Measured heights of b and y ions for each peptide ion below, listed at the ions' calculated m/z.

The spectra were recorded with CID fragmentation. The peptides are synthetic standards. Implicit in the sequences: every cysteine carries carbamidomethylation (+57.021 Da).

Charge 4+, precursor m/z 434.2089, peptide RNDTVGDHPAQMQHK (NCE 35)
136.079; 1 [b2++],
147.113; 1 [y1],
193.593; 1 [b3++],
206.619; 1 [y3++],
244.117; 5 [b4++],
248.127; 1 [y6+++],
271.151; 3 [b2],
272.139; 1 [y4++],
293.651; 1 [b5++],
299.139; 1 [b8+++],
322.162; 1 [b6++],
326.164; 4 [y8+++],
336.168; 1 [y5++],
364.507; 1 [y9+++],
371.687; 1 [y6++],
379.675; 1 [b7++],
383.514; 7 [y10+++],
386.178; 6 [b3],
397.855; 1 [b11+++],
412.230; 1 [y3],
416.536; 7 [y11+++],
420.213; 5 [y7++],
448.204; 1 [b8++],
484.221; 1 [b13+++],
487.226; 27 [b4],
488.561; 12 [y13+++],
488.743; 12 [y8++],
526.576; 1 [y14+++],
529.908; 3 [b14+++],
532.249; 1 [b10++],
543.271; 2 [y4],
546.256; 3 [y9++],
574.767; 100 [y10++],
586.294; 2 [b5],
596.279; 2 [b11++],
624.301; 26 [y11++],
643.316; 1 [b6],
661.799; 1 [b12++],
671.329; 1 [y5],
674.825; 1 [y12++],
725.828; 1 [b13++],
732.338; 1 [y13++],
742.366; 1 [y6],
758.343; 1 [b7],
794.358; 1 [b14++],
839.419; 2 [y7],
895.402; 1 [b8],
1148.527; 1 [y10]

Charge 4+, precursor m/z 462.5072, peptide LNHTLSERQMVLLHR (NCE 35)
156.593; 5 [y2++],
175.119; 19 [y1],
180.120; 6 [y4+++],
183.100; 8 [b3++],
213.135; 14 [y3++],
213.143; 14 [y5+++],
228.134; 13 [b2],
233.624; 12 [b4++],
256.823; 4 [y6+++],
269.677; 13 [y4++],
290.166; 8 [b5++],
299.509; 6 [y7+++],
312.178; 40 [y2],
319.211; 9 [y5++],
333.682; 10 [b6++],
360.525; 11 [b9+++],
394.557; 6 [y9+++],
398.203; 12 [b7++],
404.205; 21 [b10+++],
423.568; 12 [y10+++],
425.262; 93 [y3],
476.254; 14 [b8++],
494.945; 13 [y12+++],
512.617; 7 [b13+++],
526.811; 9 [y8++],
538.346; 70 [y4],
540.631; 100 [y13+++],
558.303; 17 [b14+++],
578.646; 54 [y14+++],
591.332; 22 [y9++],
605.803; 79 [b10++],
634.848; 18 [y10++],
637.414; 59 [y5],
655.338; 73 [b11++],
666.357; 6 [b6],
691.390; 9 [y11++],
711.880; 27 [b12++],
768.422; 5 [b13++],
768.455; 5 [y6],
795.400; 6 [b7],
810.444; 3 [y13++],
867.465; 1 [y14++],
896.513; 1 [y7],
951.501; 1 [b8]

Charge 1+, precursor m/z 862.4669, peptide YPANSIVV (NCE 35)
261.123; 2 [b2],
330.239; 1 [y3],
332.160; 6 [b3],
417.271; 1 [y4],
446.203; 19 [b4],
531.314; 2 [y5],
533.235; 14 [b5],
602.351; 1 [y6],
646.320; 81 [b6],
699.404; 13 [y7],
745.388; 100 [b7]

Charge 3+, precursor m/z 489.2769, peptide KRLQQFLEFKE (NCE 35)
143.105; 1 [b2++],
148.060; 19 [y1],
199.647; 1 [b3++],
212.116; 1 [y3++],
263.677; 12 [b4++],
276.155; 50 [y2],
285.203; 5 [b2],
327.706; 7 [b5++],
333.179; 8 [y5++],
398.287; 8 [b3],
401.240; 29 [b6++],
406.713; 7 [y6++],
423.224; 75 [y3],
457.782; 41 [b7++],
522.303; 71 [b8++],
526.346; 20 [b4],
552.266; 62 [y4],
591.314; 2 [y9++],
595.838; 59 [b9++],
654.405; 16 [b5],
659.885; 100 [b10++],
665.350; 85 [y5],
669.364; 25 [y10++],
801.473; 9 [b6],
812.419; 29 [y6],
914.557; 6 [b7],
940.477; 3 [y7],
1043.600; 11 [b8],
1068.536; 1 [y8],
1190.668; 7 [b9]

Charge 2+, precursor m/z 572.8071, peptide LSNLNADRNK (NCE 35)
201.123; 9 [b2],
261.156; 7 [y2],
302.164; 1 [y5++],
315.166; 31 [b3],
359.186; 6 [y6++],
415.728; 14 [y7++],
417.257; 92 [y3],
428.250; 20 [b4],
442.733; 3 [b8++],
472.749; 75 [y8++],
499.754; 22 [b9++],
516.265; 100 [y9++],
532.284; 51 [y4],
542.293; 48 [b5],
603.321; 49 [y5],
613.330; 26 [b6],
717.364; 100 [y6],
728.357; 46 [b7],
830.448; 30 [y7],
884.458; 12 [b8],
944.491; 24 [y8],
998.501; 26 [b9],
1031.523; 3 [y9]

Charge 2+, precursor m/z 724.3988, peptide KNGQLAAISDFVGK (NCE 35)
204.134; 4 [y2],
243.145; 7 [b2],
300.167; 8 [b3],
303.203; 8 [y3],
342.195; 4 [b7++],
383.211; 5 [y7++],
428.225; 8 [b4],
442.253; 4 [b9++],
450.271; 40 [y4],
454.248; 4 [y9++],
541.309; 11 [b5],
565.298; 22 [y5],
573.301; 16 [b11++],
603.330; 35 [y12++],
612.346; 21 [b6],
651.346; 46 [b13++],
652.330; 61 [y6],
660.351; 100 [y13++],
683.383; 25 [b7],
765.414; 27 [y7],
796.468; 38 [b8],
836.451; 50 [y8],
883.500; 13 [b9],
907.488; 66 [y9],
998.527; 52 [b10],
1020.572; 35 [y10],
1145.595; 20 [b11],
1148.631; 7 [y11],
1205.652; 24 [y12],
1244.663; 47 [b12],
1301.685; 21 [b13],
1319.695; 70 [y13]

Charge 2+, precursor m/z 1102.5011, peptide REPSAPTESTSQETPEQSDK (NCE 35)
349.172; 5 [y3],
383.204; 1 [b3],
470.236; 6 [b4],
477.230; 13 [y4],
541.273; 21 [b5],
572.267; 1 [b11++],
606.273; 3 [y5],
636.297; 1 [b12++],
638.326; 1 [b6],
700.818; 1 [b13++],
703.326; 74 [y6],
733.318; 1 [y13++],
739.373; 4 [b7],
751.342; 1 [b14++],
783.842; 1 [y14++],
799.868; 1 [b15++],
804.373; 35 [y7],
832.368; 1 [y15++],
868.416; 38 [b8],
911.403; 1 [y17++],
928.419; 4 [b17++],
933.416; 9 [y8],
955.448; 9 [b9],
959.929; 1 [y18++],
1029.448; 24 [b19++],
1056.496; 13 [b10],
1061.475; 6 [y9],
1143.528; 12 [b11],
1148.507; 11 [y10],
1249.554; 6 [y11],
1271.586; 24 [b12],
1336.586; 26 [y12],
1400.629; 66 [b13],
1465.629; 6 [y13],
1501.677; 100 [b14],
1566.677; 1 [y14],
1663.729; 24 [y15],
1727.772; 22 [b16],
1734.766; 4 [y16],
1821.798; 1 [y17],
1855.830; 12 [b17],
1918.851; 11 [y18],
1942.862; 2 [b18]

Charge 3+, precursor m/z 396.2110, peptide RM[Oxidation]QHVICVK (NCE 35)
147.113; 11 [y1],
203.610; 2 [y3++],
246.181; 11 [y2],
260.152; 6 [y4++],
285.134; 50 [b4++],
304.144; 12 [b2],
309.686; 15 [y5++],
334.668; 57 [b5++],
378.215; 97 [y6++],
406.212; 22 [y3],
432.202; 24 [b3],
442.245; 4 [y7++],
471.226; 67 [b7++],
519.296; 100 [y4],
520.760; 49 [b8++],
569.261; 48 [b4],
618.364; 46 [y5],
668.330; 6 [b5],
755.423; 2 [y6],
781.414; 5 [b6],
883.482; 1 [y7],
941.444; 1 [b7]

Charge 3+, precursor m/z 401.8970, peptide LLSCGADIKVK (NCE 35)
147.113; 3 [y1],
227.175; 17 [b2],
244.184; 17 [y4++],
246.181; 2 [y2],
301.697; 3 [y5++],
314.207; 2 [b3],
337.216; 2 [y6++],
365.727; 2 [y7++],
374.276; 8 [y3],
445.742; 5 [y8++],
474.238; 2 [b4],
487.360; 5 [y4],
489.258; 100 [y9++],
529.289; 6 [b10++],
531.260; 1 [b5],
545.800; 23 [y10++],
602.297; 3 [b6],
602.387; 3 [y5],
673.424; 1 [y6],
717.324; 2 [b7],
730.446; 2 [y7],
830.408; 1 [b8],
890.476; 1 [y8],
958.503; 1 [b9],
977.508; 1 [y9]

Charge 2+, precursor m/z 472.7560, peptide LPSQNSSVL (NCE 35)
211.144; 1 [b2],
231.170; 5 [y2],
298.176; 2 [b3],
318.202; 2 [y3],
405.234; 3 [y4],
426.235; 13 [b4],
519.277; 1 [y5],
540.278; 3 [b5],
627.310; 6 [b6],
647.336; 1 [y6],
714.342; 12 [b7],
734.368; 1 [y7],
813.410; 100 [b8],
831.421; 1 [y8]

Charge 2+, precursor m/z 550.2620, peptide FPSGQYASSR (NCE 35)
175.119; 1 [y1],
245.128; 11 [b2],
262.151; 2 [y2],
292.145; 1 [y5++],
332.160; 4 [b3],
349.183; 8 [y3],
356.175; 1 [y6++],
384.685; 1 [y7++],
389.182; 1 [b4],
420.220; 14 [y4],
428.201; 2 [y8++],
476.728; 100 [y9++],
517.241; 5 [b5],
583.283; 24 [y5],
680.304; 3 [b6],
711.342; 6 [y6],
751.341; 2 [b7],
768.363; 18 [y7],
838.373; 4 [b8],
855.396; 53 [y8],
925.405; 1 [b9],
952.448; 5 [y9]

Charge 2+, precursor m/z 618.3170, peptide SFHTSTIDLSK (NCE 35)
234.145; 3 [y2],
235.108; 2 [b2],
347.229; 13 [y3],
372.167; 16 [b3],
382.213; 1 [y7++],
445.206; 1 [b8++],
462.256; 4 [y4],
473.214; 10 [b4],
501.267; 100 [y9++],
545.264; 1 [b10++],
560.246; 2 [b5],
575.340; 7 [y5],
661.294; 1 [b6],
676.388; 8 [y6],
763.420; 24 [y7],
774.378; 2 [b7],
864.467; 46 [y8],
889.405; 10 [b8],
1001.526; 12 [y9],
1002.489; 10 [b9],
1089.521; 3 [b10],
1148.595; 1 [y10]